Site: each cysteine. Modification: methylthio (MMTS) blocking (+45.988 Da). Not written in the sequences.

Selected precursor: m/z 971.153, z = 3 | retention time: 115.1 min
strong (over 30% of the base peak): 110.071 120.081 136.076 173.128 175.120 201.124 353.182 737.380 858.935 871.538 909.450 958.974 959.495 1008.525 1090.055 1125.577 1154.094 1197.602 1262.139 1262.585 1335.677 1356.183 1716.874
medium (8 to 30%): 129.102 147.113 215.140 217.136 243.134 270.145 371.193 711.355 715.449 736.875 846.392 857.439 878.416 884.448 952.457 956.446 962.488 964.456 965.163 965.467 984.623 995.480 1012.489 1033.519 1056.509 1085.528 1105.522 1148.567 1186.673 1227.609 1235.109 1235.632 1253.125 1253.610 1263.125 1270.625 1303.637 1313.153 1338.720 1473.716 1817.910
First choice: LSSTESGAYVVTPFHCSDLGVTILVNR
ID confidence: secure, 99%
Mods: only the fixed ones
Bonds covered: 17 of 26
Ion assignments: H immonium at 110.071, F immonium at 120.081, Y immonium at 136.076, a2 at 173.128, y1 at 175.120, b2 at 201.124, int(TI) at 215.140, b3-H2O at 270.145, b4-H2O at 371.193, y6 at 715.449, y13++ at 736.875, y13++ iso1 at 737.380, y15++ at 858.935, y8 at 871.538, y16++ at 909.450, prec-H2O+++ at 965.163, prec-NH3+++ at 965.467, y9 at 984.623, b10 at 995.480, y18++ at 1008.525, y19++ at 1090.055, y20++ at 1125.577, y21++ at 1154.094, y11 at 1186.673, y22++ at 1197.602, y23-H2O++ at 1253.125, b24-H2O++ at 1253.610, y23++ at 1262.139, y24-H2O++ at 1303.637, y12 at 1335.677, y25++ at 1356.183, y15 at 1716.874, y16 at 1817.910

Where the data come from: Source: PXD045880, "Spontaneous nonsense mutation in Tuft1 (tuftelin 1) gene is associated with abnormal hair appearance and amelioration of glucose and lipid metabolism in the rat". Source organism: Rattus norvegicus. The sample: strain: BXH6 recombinant inbred; material: liver; genotype: wild type. Digestion protease: trypsin. Spectra were acquired by HCD fragmentation; the instrument was Orbitrap Exploris 480.